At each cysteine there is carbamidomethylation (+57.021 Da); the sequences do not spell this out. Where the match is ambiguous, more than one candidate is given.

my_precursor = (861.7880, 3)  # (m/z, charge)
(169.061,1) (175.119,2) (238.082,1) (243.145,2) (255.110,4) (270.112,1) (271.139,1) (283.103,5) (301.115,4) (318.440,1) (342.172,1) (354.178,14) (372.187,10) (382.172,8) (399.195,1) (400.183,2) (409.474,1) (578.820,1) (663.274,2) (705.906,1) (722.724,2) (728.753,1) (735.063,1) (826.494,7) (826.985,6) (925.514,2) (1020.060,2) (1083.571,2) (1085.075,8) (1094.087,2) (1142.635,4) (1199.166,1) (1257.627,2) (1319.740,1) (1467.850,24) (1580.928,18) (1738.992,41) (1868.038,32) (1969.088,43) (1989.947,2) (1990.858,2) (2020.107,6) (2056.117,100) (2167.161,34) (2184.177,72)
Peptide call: EGGGVQSTESALGGLAEQLAAAAALRR
Certainty: 0.90
Molecular formula: C107H183N35O39; Calculated mass: 2582.3412 Da; Intensity explained: 83%; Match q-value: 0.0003; Protein match: Nuclear pore complex protein Nup133 (LOC113492995, A0A7E5VE26); Observed mass: 2582.342 Da; Residues whose order the peaks leave open: E1-G4, S10-A11, G13-R26
Peak annotations:
* 2056.117 = y21
* 2184.177 = y22
* 1969.088 = y20
* 1738.992 = y18
* 2167.161 = y22-17
* 1868.038 = y19
* 1467.850 = y15
* 1580.928 = y16
* 372.187 = a5
* 382.172 = b5-18
* 283.103 = b4-18
* 301.115 = b4
* 925.514 = y19-18^2
* 175.119 = y1
* 400.183 = b5
* 271.139 = internal-GGGV
* 169.061 = b2-18

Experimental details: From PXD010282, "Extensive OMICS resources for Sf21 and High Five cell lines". Species in the dataset: Spodoptera frugiperda and Trichoplusia ni. Sample details: strain: High Five; material: cells; extract: tryptic peptides, high pH reversed-phase prefractionated; method: MaxQuant Andromeda peak list, HCD FTMS. Digestion protease: trypsin. Note that fragments of known charge are reported as if singly charged.